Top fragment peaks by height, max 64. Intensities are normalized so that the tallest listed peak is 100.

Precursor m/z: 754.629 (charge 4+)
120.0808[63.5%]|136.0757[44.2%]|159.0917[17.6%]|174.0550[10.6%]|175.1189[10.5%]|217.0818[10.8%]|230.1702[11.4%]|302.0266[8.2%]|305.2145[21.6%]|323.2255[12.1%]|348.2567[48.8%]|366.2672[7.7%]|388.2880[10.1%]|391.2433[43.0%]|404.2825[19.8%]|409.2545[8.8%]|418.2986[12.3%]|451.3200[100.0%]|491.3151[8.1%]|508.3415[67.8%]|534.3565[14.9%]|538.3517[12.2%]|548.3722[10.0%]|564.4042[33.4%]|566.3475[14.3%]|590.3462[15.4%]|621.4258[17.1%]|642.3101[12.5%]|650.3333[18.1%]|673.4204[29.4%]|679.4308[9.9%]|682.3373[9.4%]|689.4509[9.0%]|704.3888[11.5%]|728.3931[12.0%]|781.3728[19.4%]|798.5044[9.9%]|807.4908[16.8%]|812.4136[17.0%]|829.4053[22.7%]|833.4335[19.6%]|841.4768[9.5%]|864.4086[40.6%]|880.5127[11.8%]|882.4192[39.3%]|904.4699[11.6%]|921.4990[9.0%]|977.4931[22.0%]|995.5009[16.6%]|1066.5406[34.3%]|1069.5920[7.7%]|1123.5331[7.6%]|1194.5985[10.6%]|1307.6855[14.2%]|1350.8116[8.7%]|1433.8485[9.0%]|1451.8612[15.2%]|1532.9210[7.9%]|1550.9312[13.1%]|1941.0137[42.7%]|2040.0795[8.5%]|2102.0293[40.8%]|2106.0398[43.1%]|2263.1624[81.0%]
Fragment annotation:
451.32  y1 +K[TMTpro]
564.40  y2 +L
798.50  y4 +SF
404.28  b1 +[TMTpro]-V
491.32  b2 +S
642.31  b3 +C[Trioxidation]
812.41  b5 +LG
391.24  y4-NH3²⁺
120.08  immonium F
159.09  immonium W
305.21  tag ion
Suggested sequence: [TMTpro]-VSC[Trioxidation]LGVTDDGMAVATGSWDSFLK[TMTpro] - about even
Observed mass: 3014.487 Da

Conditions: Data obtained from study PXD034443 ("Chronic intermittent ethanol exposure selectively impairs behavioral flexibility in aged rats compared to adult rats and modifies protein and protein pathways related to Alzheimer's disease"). Source organism: Rattus norvegicus. Proteolytic enzyme: trypsin. Note that the instrument was Q Exactive HF.